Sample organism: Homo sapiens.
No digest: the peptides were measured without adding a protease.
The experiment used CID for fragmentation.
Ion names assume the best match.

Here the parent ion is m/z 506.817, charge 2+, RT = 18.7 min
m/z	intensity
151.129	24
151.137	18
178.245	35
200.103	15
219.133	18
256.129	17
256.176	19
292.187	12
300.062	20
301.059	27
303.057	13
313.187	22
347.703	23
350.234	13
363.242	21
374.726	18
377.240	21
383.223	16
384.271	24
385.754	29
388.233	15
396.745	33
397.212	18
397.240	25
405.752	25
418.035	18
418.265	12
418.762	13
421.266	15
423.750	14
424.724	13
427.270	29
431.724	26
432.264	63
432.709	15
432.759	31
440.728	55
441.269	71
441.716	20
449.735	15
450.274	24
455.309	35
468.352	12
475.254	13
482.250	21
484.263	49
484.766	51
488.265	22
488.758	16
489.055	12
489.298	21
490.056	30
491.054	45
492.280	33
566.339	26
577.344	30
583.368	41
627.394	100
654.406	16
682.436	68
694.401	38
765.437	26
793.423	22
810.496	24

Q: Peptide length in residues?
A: 9 residues long.

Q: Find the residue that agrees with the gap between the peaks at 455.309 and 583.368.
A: A gap of 128.059 fits glutamine (Q), residue mass 128.059.

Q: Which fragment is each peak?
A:
256.176	b2
384.271	b3
455.309	b4
583.368	b5
292.187	b5^2
682.436	b6
810.496	b7
405.752	b7^2
441.269	b8^2
313.187	y3-H2O
566.339	b5-NH3
396.745	b7-H2O^2
397.240	b7-NH3^2
432.264	b8-H2O^2
432.759	b8-NH3^2

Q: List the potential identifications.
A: RVKAQVQAL
Confidence: 99%

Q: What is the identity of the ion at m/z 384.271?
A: m/z 384.271 is assigned as b3, that is, the first 3 residues (RVK), charge 1+.

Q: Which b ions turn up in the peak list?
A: b2, b3, b4, b5, b6, b7 and b8.

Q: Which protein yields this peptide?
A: Protein PML (PML, P29590), residues 424 to 432.